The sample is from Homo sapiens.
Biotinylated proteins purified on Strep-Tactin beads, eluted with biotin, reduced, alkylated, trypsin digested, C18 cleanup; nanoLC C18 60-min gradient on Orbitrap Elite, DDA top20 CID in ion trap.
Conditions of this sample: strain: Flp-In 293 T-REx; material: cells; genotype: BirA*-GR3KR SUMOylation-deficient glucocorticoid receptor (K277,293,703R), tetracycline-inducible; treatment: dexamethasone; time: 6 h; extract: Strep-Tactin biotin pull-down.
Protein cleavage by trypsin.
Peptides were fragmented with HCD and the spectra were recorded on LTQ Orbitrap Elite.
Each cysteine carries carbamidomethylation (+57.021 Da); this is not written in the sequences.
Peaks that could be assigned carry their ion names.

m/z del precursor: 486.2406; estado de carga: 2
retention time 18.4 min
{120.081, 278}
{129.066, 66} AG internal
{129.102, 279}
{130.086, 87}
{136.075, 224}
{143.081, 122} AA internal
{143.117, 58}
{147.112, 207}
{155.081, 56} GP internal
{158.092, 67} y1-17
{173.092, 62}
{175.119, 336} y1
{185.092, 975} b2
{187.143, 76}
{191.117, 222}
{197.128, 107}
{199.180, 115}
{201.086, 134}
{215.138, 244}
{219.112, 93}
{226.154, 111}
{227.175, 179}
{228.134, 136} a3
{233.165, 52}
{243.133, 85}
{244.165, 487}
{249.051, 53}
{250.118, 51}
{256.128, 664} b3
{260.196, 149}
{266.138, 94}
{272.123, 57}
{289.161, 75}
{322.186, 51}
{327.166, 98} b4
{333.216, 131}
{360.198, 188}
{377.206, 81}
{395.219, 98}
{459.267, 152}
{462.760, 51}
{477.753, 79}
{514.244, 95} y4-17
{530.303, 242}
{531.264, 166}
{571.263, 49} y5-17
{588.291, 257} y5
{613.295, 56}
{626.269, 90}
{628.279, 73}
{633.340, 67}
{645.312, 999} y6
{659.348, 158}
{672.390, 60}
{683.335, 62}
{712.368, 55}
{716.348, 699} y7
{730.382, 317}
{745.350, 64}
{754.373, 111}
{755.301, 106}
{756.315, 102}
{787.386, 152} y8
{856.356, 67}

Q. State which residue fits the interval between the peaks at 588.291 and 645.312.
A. Between the peaks lies a gap of 57.021, matching glycine (G), for which the residue mass is 57.021.

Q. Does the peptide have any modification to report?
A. Yes, record acetylation on the N-terminus.

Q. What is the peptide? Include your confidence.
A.
1. [+42.0106]-AAAAGGPCVR, probability 99%
Looks chimeric with: ELAEAVAGGR/2 at m/z 486.76, with b2 = 243.133, y3 = 289.161, y4 = 360.198, y5 = 459.267, y6 = 530.303, y7 = 659.348, y8 = 730.382